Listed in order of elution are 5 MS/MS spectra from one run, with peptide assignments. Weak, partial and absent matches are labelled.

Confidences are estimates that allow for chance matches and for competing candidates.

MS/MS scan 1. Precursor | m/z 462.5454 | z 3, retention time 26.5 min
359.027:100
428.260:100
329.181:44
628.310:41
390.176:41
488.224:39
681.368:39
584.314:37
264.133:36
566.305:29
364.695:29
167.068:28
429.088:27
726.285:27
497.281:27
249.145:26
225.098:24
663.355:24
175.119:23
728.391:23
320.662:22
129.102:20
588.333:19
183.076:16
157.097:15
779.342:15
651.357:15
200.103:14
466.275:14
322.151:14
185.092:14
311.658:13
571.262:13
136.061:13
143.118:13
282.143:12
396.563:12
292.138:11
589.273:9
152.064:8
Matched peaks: no ion series assigned
Likeliest peptide: not identified

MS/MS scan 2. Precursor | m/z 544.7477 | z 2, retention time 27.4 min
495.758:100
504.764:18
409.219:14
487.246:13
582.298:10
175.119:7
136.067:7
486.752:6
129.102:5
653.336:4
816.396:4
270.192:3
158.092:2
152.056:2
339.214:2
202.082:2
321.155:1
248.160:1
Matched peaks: no ion series assigned
Likeliest peptide: none found

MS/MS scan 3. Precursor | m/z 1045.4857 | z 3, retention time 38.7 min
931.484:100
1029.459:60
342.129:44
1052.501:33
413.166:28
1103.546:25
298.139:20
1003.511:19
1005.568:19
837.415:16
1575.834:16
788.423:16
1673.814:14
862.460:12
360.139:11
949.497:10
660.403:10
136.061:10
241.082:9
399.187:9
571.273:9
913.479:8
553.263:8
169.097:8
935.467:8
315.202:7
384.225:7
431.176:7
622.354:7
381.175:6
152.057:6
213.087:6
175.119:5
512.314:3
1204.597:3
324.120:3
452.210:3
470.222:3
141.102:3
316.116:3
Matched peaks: no ion series assigned
Likeliest peptide: unknown

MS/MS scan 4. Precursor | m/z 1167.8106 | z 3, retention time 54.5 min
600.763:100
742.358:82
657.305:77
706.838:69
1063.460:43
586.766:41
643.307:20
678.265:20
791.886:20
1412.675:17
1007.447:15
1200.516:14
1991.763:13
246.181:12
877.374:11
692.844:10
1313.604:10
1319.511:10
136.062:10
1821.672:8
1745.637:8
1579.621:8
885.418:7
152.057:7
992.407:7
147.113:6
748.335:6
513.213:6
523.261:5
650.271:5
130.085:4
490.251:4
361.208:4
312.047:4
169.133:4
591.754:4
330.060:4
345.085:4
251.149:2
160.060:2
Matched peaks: no ion series assigned
Likeliest peptide: no reliable match

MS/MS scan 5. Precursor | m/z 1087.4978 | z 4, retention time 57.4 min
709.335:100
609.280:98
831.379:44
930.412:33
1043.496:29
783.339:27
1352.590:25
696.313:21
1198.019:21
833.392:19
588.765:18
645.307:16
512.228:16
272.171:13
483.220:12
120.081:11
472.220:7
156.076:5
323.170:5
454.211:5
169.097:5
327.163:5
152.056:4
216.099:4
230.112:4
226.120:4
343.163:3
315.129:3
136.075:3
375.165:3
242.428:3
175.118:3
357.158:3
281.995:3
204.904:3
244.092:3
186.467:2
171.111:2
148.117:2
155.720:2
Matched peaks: no ion series assigned
Likeliest peptide: none found

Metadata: Organism: Homo sapiens. The sample: material: cancer cell line. Cleavage enzyme: trypsin. The instrument was Q Exactive Plus.